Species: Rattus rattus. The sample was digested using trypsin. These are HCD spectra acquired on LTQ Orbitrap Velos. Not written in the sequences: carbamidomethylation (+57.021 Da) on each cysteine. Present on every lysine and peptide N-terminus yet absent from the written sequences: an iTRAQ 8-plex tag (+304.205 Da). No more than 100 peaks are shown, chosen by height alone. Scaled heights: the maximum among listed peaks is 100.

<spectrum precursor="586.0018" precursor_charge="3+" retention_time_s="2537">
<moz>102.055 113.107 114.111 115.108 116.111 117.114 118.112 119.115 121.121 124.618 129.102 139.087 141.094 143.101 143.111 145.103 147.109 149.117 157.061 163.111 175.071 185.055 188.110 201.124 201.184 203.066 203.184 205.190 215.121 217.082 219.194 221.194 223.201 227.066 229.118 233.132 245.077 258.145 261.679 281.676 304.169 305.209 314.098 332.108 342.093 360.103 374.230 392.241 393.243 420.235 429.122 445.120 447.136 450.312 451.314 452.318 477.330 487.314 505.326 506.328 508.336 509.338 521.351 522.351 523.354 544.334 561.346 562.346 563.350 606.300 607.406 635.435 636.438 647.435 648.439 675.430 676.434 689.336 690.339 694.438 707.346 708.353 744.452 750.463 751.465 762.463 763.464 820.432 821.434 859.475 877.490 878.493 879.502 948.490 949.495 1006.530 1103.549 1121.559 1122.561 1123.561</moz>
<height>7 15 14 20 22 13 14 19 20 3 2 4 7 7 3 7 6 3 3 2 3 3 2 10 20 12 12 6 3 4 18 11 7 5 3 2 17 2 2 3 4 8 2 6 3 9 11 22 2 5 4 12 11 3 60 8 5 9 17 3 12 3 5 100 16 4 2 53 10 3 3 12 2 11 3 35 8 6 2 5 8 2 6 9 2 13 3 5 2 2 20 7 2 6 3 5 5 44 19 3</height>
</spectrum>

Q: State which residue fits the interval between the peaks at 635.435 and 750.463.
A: The interval measures 115.028 and matches aspartate (D), residue mass 115.027.

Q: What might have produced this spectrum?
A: SLGLSDEDIAK - 0.99

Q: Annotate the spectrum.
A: 102.055 immonium E; 113.107 tag reporter; 114.111 tag reporter; 115.108 tag reporter; 116.111 tag reporter; 117.114 tag reporter; 118.112 tag reporter; 119.115 tag reporter; 121.121 tag reporter; 175.071 int. SD-CO; 185.055 int. SD-H2O; 201.124 int. LS; 203.066 int. SD; 217.082 int. DE-CO; 227.066 int. DE-H2O; 229.118 int. DI; 245.077 int. DE; 258.145 int. GLS; 261.679 y2²⁺; 305.209 whole tag; 314.098 int. SDE-H2O; 332.108 int. SDE; 342.093 int. DED-H2O; 360.103 int. DED; 392.241 b1; 393.243 b1 iso1; 447.136 int. SDED; 451.314 y1; 452.318 y1 iso1; 477.330 a2; 487.314 b2-H2O; 505.326 b2; 506.328 b2 iso1; 522.351 y2; 523.354 y2 iso1; 544.334 b3-H2O; 562.346 b3; 563.350 b3 iso1; 635.435 y3; 636.438 y3 iso1; 647.435 a4; 648.439 a4 iso1; 675.430 b4; 676.434 b4 iso1; 744.452 b5-H2O; 750.463 y4; 751.465 y4 iso1; 762.463 b5; 763.464 b5 iso1; 859.475 b6-H2O; 877.490 b6; 878.493 precursor²⁺; 1006.530 b7; 1103.549 b8-H2O; 1121.559 b8; 1122.561 b8 iso1; 1123.561 b8 iso2

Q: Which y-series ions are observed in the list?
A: y1, y2, y3 and y4.

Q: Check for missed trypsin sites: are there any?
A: No.

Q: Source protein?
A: Leucine--tRNA ligase, cytoplasmic (Lars1, Q5PPJ6, Rattus norvegicus), residues 165 to 175 (other genes whose proteins hold it: 1).